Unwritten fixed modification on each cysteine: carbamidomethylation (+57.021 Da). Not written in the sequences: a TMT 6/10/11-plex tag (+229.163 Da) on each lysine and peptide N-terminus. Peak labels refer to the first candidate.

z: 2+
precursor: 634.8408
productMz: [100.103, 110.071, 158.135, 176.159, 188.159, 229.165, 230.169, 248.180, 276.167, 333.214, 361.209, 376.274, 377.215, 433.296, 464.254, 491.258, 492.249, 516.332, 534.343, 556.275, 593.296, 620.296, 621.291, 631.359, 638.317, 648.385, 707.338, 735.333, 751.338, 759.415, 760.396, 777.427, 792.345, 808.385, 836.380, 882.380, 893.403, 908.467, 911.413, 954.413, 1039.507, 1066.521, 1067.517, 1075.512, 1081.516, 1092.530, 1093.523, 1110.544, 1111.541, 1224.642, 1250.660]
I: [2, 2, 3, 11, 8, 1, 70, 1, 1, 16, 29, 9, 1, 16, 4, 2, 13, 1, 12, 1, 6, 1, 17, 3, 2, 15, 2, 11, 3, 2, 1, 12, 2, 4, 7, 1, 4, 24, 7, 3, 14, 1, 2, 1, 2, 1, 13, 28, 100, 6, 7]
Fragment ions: 376.274 = y1 +K | 433.296 = y2 +G | 534.343 = y3 +T | 648.385 = y4 +N | 777.427 = y5 +E | 908.467 = y6 +M | 361.209 = b1 +M | 492.249 = b2 +M | 621.291 = b3 +E | 735.333 = b4 +N | 836.380 = b5 +T | 893.403 = b6 +G | 516.332 = y3-H2O | 631.359 = y4-NH3 | 759.415 = y5-H2O | 760.396 = y5-NH3 | 333.214 = a1 | 464.254 = a2 | 593.296 = a3 | 707.338 = a4 | 808.385 = a5 | 230.169 = whole tag
Peptide matches:
* MMENTGK (99%)
Chemical formula: C47[13C]8H95N11[15N]2O16S2
Mass error: +0.0 ppm
Intensity explained: 55%
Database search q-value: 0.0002
Source protein: Transgelin (NEMVEDRAFT_v1g161196, A7RPC0)
Residues: 84-90
Neutral mass: 1267.667 Da

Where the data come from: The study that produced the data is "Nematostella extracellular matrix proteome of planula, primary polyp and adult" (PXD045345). Taxon: Nematostella vectensis. The protein sample was treated with trypsin for digestion. The mass spectrometer was Q Exactive.